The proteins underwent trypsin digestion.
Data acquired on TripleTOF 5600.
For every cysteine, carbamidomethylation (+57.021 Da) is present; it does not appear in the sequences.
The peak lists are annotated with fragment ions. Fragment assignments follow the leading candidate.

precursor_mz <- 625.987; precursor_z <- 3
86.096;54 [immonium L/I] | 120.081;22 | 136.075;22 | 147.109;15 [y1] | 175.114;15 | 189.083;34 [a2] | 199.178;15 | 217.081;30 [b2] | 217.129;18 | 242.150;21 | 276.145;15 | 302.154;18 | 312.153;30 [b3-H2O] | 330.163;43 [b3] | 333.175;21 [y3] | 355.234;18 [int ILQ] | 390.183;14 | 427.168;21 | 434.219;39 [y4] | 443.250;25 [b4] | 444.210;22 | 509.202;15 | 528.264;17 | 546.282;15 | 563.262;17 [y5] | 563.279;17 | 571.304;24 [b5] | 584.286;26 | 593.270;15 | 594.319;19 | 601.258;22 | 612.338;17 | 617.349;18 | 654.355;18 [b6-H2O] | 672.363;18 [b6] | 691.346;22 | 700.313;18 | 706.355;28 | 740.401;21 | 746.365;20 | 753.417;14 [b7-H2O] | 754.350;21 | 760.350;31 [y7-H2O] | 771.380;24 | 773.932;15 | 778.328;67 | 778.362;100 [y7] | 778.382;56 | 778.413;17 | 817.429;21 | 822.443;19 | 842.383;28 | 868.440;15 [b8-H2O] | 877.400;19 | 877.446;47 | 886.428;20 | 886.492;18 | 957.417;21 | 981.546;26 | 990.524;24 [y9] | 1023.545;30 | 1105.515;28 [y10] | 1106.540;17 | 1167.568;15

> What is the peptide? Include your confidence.
DTILQTVDLVSQETGEK [99%]

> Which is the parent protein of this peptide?
STE20-like serine/threonine-protein kinase (SLK, Q9H2G2), residues 493 to 509.

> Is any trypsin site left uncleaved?
No, none.

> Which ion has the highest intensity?
You are looking at y7 at m/z 778.362, which corresponds to the last 7 residues (SQETGEK), charge 1+.